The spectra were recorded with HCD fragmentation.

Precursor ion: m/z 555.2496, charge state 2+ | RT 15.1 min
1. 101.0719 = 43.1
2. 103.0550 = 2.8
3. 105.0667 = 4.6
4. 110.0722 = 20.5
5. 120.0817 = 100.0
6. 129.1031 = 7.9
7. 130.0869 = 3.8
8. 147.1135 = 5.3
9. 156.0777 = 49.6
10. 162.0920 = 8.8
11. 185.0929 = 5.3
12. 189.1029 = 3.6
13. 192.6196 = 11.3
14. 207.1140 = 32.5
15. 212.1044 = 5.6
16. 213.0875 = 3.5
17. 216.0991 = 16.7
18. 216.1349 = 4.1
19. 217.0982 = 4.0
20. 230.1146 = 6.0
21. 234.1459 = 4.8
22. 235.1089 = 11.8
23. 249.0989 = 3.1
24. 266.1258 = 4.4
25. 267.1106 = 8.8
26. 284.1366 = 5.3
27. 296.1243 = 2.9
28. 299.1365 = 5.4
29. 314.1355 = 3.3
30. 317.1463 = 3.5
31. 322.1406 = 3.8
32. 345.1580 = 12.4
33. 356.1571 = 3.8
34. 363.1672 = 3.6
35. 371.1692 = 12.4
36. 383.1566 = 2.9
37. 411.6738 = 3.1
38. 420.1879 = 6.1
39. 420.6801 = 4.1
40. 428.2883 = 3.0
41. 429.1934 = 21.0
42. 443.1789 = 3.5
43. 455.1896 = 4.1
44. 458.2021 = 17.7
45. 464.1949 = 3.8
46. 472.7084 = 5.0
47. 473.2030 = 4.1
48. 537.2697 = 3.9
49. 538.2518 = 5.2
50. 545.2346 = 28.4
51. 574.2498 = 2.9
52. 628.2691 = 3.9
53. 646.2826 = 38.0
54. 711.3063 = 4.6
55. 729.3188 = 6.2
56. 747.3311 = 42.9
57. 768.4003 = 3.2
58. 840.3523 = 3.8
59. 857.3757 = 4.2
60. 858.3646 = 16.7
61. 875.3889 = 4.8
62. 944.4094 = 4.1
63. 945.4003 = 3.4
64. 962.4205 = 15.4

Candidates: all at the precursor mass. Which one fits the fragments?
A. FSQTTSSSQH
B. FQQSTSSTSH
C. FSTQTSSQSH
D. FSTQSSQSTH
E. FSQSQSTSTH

Answer A: FSQTTSSSQH.

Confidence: 99%
Labelled peaks: Imm-Q at 101.0719, Imm-H at 110.0722, Imm-F at 120.0817, y1 at 156.0777, a2 at 207.1140, int QT-H2O at 212.1044, int SQ at 216.0991, b2-H2O at 217.0982, int QT at 230.1146, b2 at 235.1089, y2-H2O at 266.1258, y2-NH3 at 267.1106, y2 at 284.1366, int SQT-H2O at 299.1365, int SQT at 317.1463, b3-H2O at 345.1580, b3 at 363.1672, y3 at 371.1692, y8-H2O^2+ at 429.1934, y4 at 458.2021, y9-H2O^2+ at 472.7084, y9-NH3^2+ at 473.2030, y5 at 545.2346, y6-H2O at 628.2691, y6 at 646.2826, y7-H2O at 729.3188, y7 at 747.3311, y8-H2O at 857.3757, y8-NH3 at 858.3646, y8 at 875.3889, y9-H2O at 944.4094, y9-NH3 at 945.4003, y9 at 962.4205